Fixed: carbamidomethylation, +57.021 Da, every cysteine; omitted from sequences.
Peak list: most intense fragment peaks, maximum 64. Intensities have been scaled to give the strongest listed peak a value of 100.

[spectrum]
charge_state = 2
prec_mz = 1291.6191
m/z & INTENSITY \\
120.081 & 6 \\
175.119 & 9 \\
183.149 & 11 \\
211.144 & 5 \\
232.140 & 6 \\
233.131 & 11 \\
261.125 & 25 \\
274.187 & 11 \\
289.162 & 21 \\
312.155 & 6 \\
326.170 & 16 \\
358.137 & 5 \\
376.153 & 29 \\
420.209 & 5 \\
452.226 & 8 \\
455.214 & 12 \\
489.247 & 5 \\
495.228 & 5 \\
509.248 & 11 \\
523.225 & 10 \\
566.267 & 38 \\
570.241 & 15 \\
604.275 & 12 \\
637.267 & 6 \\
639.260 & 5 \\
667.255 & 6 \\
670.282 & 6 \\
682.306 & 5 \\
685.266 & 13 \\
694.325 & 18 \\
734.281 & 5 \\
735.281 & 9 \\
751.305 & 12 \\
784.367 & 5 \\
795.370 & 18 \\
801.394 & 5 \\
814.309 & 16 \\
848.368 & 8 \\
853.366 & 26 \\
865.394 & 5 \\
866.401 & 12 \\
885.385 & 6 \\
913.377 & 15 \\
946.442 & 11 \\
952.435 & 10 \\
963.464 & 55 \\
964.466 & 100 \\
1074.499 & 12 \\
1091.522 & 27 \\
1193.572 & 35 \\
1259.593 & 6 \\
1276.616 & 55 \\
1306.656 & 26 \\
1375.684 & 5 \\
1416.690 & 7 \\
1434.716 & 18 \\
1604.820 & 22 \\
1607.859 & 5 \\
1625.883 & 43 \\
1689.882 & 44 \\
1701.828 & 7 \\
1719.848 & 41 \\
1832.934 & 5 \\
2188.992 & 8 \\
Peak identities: nothing assigned
Suggested sequence: not identified
Measured neutral mass: 2581.224 Da

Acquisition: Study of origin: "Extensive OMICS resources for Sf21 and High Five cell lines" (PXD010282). Species listed for the study: Spodoptera frugiperda and Trichoplusia ni. The sample: strain: Sf21; material: cells; extract: tryptic peptides, high pH reversed-phase prefractionated; method: MaxQuant Andromeda peak list, HCD FTMS. Digestion enzyme: trypsin. Fragment m/z values are singly charged equivalents where a charge could be assigned, and as recorded otherwise.